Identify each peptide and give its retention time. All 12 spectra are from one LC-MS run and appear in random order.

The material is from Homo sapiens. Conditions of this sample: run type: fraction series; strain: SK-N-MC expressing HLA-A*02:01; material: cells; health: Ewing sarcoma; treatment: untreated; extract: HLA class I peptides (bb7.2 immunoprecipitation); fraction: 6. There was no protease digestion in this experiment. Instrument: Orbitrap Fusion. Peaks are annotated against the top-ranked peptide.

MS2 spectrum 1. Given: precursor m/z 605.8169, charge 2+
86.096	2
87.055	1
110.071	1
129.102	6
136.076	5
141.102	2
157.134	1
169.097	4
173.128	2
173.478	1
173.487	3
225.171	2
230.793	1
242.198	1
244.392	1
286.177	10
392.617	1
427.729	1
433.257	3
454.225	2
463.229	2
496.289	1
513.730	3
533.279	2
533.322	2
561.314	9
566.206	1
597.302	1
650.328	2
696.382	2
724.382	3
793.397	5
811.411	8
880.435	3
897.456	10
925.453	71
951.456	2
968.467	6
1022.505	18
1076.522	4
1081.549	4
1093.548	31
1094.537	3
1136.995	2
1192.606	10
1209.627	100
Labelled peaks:
286.177,y_3
433.257,b_3
561.314,b_4
724.382,b_5
811.411,b_6
925.453,b_7
463.229,b_7 2+
1022.505,b_8
1093.548,b_9
793.397,b_6-H2O
454.225,b_7-H2O 2+
1076.522,b_9-NH3
242.198,a_2
533.322,a_4
696.382,a_5
897.456,a_7
597.302,p-NH3 2+
141.102,int. PA-CO
169.097,int. PA
86.096,imm(L/I)
87.055,imm(N)
136.076,imm(Y)
Best hit: RLYQYSNPAV - 99%
Eluted at 49.0 min

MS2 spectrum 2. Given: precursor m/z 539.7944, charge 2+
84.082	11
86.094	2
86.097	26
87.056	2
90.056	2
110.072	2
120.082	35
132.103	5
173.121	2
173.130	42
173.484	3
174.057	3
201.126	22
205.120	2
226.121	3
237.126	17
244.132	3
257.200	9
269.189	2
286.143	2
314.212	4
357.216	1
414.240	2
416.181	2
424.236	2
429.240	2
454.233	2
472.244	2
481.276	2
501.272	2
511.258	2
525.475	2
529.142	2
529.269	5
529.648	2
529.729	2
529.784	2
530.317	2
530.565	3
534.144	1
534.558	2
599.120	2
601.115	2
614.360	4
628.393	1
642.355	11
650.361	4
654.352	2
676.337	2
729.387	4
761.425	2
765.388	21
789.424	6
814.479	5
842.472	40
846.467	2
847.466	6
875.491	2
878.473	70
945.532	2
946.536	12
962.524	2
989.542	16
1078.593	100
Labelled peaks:
90.056,y_1
237.126,y_2
650.361,y_6
765.388,y_7
878.473,y_8
201.126,b_2
314.212,b_3
429.240,b_4
729.387,b_7
842.472,b_8
989.542,b_9
654.352,b_6-H2O
173.130,a_2
814.479,a_8
1078.593,p
244.132,int. DK
286.143,int. DGI
357.216,int. LDK
414.240,int. KDGI
416.181,int. DKDG
472.244,int. LDKD
84.082,imm(K-NH3)
86.097,imm(L/I)
120.082,imm(F)
Best hit: SLLDKDGIFA - 99%
Eluted at 77.4 min

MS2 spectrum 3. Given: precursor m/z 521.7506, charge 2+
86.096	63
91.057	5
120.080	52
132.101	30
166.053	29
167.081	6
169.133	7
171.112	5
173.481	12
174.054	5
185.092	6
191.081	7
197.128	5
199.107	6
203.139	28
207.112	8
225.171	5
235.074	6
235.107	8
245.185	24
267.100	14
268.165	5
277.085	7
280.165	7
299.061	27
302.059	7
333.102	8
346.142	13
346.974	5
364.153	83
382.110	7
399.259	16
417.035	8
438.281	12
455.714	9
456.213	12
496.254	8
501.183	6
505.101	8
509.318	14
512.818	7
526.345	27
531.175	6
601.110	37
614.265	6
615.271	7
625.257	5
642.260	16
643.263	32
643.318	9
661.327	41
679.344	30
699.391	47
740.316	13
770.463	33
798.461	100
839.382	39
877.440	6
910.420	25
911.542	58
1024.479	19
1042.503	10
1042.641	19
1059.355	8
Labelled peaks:
166.053,y_1
267.100,y_2
364.153,y_3
661.327,y_6
235.107,b_2
679.344,b_6
877.440,b_8
346.142,y_3-H2O
207.112,a_2
86.096,imm(L/I)
120.080,imm(F)
Best hit: FSFPSLPTM(+15.99) - 99%
Eluted at 93.0 min

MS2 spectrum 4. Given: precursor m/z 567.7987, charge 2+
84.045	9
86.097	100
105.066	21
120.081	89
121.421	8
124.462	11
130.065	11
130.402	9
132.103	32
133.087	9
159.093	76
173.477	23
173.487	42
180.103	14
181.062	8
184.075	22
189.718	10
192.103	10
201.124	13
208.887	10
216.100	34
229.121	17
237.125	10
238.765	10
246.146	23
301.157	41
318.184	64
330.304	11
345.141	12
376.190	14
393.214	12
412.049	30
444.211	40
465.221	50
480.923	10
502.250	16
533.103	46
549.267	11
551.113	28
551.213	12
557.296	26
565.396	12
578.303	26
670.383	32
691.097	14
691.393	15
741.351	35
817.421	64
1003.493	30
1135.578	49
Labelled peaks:
132.103,y_1
318.184,y_2
465.221,y_3
578.303,y_4
691.393,y_5
216.100,b_2
345.141,b_3
444.211,b_4
557.296,b_5
670.383,b_6
817.421,b_7
1003.493,b_8
201.124,int. EV-CO
229.121,int. EV
84.045,imm(E-H2O)
86.097,imm(L/I)
159.093,imm(W)
Best hit: SQEVLLM(+15.99)WL - 99%
Eluted at 110.5 min

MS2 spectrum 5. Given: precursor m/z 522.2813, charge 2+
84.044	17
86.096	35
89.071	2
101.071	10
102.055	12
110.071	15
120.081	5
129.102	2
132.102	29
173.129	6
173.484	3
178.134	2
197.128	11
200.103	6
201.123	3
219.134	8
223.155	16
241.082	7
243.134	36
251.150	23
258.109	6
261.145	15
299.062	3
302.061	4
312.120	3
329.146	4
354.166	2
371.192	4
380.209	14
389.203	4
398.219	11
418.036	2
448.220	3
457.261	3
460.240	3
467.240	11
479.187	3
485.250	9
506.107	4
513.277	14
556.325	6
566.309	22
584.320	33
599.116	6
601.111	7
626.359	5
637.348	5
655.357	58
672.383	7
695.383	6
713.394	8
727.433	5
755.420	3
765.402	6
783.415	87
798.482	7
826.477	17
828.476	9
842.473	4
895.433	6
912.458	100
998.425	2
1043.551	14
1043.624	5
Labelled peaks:
132.102,y_1
261.145,y_2
389.203,y_3
460.240,y_4
251.150,b_2
398.219,b_3
485.250,b_4
584.320,b_5
655.357,b_6
783.415,b_7
912.458,b_8
243.134,y_2-H2O
371.192,y_3-H2O
380.209,b_3-H2O
467.240,b_4-H2O
566.309,b_5-H2O
637.348,b_6-H2O
765.402,b_7-H2O
895.433,b_8-NH3
448.220,b_8-NH3 2+
223.155,a_2
556.325,a_5
755.420,a_7
513.277,p-H2O 2+
1043.551,p
200.103,int. AQ
258.109,int. QE
329.146,int. AQE
84.044,imm(E-H2O)
86.096,imm(L/I)
101.071,imm(Q)
102.055,imm(E)
110.071,imm(H)
120.081,imm(F)
Best hit: HLFSVAQEL - 99%
Eluted at 74.4 min

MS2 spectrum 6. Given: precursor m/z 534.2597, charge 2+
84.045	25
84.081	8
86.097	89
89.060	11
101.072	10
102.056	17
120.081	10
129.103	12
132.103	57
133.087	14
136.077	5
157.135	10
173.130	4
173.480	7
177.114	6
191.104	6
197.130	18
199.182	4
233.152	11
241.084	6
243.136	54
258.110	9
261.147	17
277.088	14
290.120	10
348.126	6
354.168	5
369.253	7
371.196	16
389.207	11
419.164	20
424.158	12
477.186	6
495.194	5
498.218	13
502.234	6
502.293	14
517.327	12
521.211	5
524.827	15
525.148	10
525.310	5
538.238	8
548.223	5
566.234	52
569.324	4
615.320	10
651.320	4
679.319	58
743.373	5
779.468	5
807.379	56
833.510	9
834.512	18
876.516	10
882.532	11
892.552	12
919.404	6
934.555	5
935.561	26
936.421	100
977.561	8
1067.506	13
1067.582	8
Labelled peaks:
132.103,y_1
261.147,y_2
389.207,y_3
502.293,y_4
290.120,b_3
419.164,b_4
566.234,b_5
679.319,b_6
807.379,b_7
936.421,b_8
243.136,y_2-H2O
371.196,y_3-H2O
502.234,b_5-CH4SO
548.223,b_5-H2O
615.320,b_6-CH4SO
538.238,a_5
651.320,a_6
258.110,int. QE
277.088,int. M(+15.99)E
348.126,int. AM(+15.99)E
424.158,int. M(+15.99)EF
495.194,int. AM(+15.99)EF
84.045,imm(E-H2O)
86.097,imm(L/I)
101.072,imm(Q)
102.056,imm(E)
120.081,imm(F)
Best hit: AAM(+15.99)EFLQEL - 99%
Eluted at 84.8 min

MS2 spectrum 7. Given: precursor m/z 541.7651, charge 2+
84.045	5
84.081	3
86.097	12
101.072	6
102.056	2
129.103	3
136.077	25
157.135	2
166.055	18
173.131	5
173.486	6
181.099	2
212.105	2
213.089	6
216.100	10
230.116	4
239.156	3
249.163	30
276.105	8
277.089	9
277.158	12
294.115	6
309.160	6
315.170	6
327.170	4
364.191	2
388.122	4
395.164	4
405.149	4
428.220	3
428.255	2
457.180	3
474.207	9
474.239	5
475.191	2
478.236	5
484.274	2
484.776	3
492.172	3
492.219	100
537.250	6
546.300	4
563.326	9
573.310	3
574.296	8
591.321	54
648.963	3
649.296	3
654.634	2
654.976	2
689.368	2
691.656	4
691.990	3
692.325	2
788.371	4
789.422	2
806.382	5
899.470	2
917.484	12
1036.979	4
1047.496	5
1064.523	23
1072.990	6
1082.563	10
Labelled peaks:
166.055,y_1
294.115,y_2
395.164,y_3
492.219,y_4
806.382,y_7
277.158,b_2
364.191,b_3
591.321,b_5
789.422,b_7
917.484,b_8
102.056,y_1-CH4SO
230.116,y_2-CH4SO
276.105,y_2-H2O
277.089,y_2-NH3
428.220,y_4-CH4SO
474.207,y_4-H2O
475.191,y_4-NH3
788.371,y_7-H2O
474.239,b_4-H2O
573.310,b_5-H2O
574.296,b_5-NH3
899.470,b_8-H2O
249.163,a_2
563.326,a_5
216.100,int. SQ
309.160,int. PTQ-H2O
315.170,int. SQV
327.170,int. PTQ
428.255,int. ISQV
84.045,imm(Q-NH3)
86.097,imm(L/I)
101.072,imm(Q)
136.077,imm(Y)
Best hit: YISQVPTQM(+15.99) - 99%
Eluted at 44.4 min

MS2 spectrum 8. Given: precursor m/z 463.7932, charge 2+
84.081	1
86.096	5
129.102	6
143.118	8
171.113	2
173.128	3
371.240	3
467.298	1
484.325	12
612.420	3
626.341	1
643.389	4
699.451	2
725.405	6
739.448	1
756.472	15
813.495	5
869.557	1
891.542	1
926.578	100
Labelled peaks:
484.325,y_4
612.420,y_5
699.451,y_6
756.472,y_7
869.557,y_8
171.113,b_2
467.298,y_4-NH3
739.448,y_7-NH3
143.118,a_2
926.578,p
84.081,imm(K-NH3)
86.096,imm(L/I)
Best hit: GLGSKPVRL - 99%
Eluted at 33.8 min

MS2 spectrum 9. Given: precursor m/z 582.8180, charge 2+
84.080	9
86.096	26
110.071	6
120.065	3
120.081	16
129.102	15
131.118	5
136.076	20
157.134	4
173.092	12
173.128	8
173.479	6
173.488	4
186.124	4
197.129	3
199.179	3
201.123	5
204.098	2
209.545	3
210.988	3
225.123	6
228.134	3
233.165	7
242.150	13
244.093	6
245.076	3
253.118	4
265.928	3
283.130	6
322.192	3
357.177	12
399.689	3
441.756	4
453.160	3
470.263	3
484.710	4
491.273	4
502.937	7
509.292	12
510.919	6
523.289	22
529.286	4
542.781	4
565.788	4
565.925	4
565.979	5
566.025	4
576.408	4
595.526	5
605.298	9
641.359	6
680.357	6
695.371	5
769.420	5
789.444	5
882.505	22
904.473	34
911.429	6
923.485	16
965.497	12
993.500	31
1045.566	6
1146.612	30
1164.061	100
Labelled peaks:
120.065,y_1
283.130,y_2
695.371,y_6
923.485,y_8
242.150,b_2
357.177,b_3
470.263,b_4
769.420,b_7
882.505,b_8
441.756,b_8 2+
1045.566,b_9
523.289,b_9 2+
225.123,b_2-NH3
84.080,imm(K-NH3)
86.096,imm(L/I)
136.076,imm(Y)
Best hit: LQDIGKNIYT - 99%
Eluted at 49.3 min

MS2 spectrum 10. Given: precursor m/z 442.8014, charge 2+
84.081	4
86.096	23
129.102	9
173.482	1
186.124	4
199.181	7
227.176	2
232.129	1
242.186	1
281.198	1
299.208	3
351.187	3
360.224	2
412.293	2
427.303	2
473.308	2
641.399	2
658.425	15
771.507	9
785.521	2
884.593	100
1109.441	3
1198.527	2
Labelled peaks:
232.129,y_2
360.224,y_3
473.308,y_4
658.425,y_6
771.507,y_7
227.176,b_2
412.293,b_4
641.399,y_6-NH3
199.181,a_2
884.593,p
299.208,int. LGK
427.303,int. GKIK
84.081,imm(K-NH3)
86.096,imm(L/I)
Best hit: ILGKIKNV - 98%
Eluted at 35.0 min

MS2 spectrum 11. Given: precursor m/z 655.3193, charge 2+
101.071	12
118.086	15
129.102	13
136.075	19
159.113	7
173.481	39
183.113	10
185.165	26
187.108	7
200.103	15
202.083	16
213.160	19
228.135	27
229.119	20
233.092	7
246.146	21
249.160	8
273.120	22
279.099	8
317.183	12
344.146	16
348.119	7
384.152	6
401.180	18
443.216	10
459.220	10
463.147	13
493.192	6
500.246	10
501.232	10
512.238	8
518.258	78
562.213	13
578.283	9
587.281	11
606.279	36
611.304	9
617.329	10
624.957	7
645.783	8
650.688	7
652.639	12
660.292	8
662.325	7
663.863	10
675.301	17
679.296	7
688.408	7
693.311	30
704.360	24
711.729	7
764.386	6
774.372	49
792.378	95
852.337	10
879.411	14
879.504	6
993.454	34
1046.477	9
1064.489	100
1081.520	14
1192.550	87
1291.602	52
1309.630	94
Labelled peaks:
118.086,y_1
246.146,y_2
317.183,y_3
518.258,y_5
617.329,y_6
704.360,y_7
213.160,b_2
443.216,b_4
606.279,b_5
693.311,b_6
792.378,b_7
879.411,b_8
993.454,b_9
1064.489,b_10
1192.550,b_11
228.135,y_2-H2O
229.119,y_2-NH3
500.246,y_5-H2O
501.232,y_5-NH3
675.301,b_6-H2O
774.372,b_7-H2O
1046.477,b_10-H2O
185.165,a_2
578.283,a_5
764.386,a_7
1309.630,p
159.113,int. SV-CO
187.108,int. SV
200.103,int. AQ
202.083,int. SN
273.120,int. SNA
279.099,int. DY
344.146,int. LDD
401.180,int. SNAQ
101.071,imm(Q)
136.075,imm(Y)
Best hit: VLDDYSVSNAQV - 99%
Eluted at 65.2 min

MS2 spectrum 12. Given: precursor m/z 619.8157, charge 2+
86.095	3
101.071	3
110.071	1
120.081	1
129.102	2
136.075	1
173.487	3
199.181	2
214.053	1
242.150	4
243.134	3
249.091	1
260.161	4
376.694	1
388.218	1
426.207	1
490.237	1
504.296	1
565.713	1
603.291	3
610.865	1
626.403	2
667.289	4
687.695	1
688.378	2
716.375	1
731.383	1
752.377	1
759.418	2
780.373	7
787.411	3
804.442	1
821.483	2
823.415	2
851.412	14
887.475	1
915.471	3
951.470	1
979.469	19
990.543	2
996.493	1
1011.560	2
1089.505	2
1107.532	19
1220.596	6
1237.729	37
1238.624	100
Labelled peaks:
260.161,y_2
388.218,y_3
990.543,y_8
249.091,b_2
667.289,b_5
780.373,b_6
851.412,b_7
426.207,b_7 2+
979.469,b_8
490.237,b_8 2+
1107.532,b_9
242.150,y_2-H2O
243.134,y_2-NH3
603.291,b_5-CH4SO
716.375,b_6-CH4SO
787.411,b_7-CH4SO
915.471,b_8-CH4SO
1089.505,b_9-H2O
752.377,a_6
823.415,a_7
951.470,a_8
1238.624,p
86.095,imm(L/I)
101.071,imm(Q)
120.081,imm(F)
Best hit: TM(+15.99)FRDIAQQL - 99%
Eluted at 64.2 min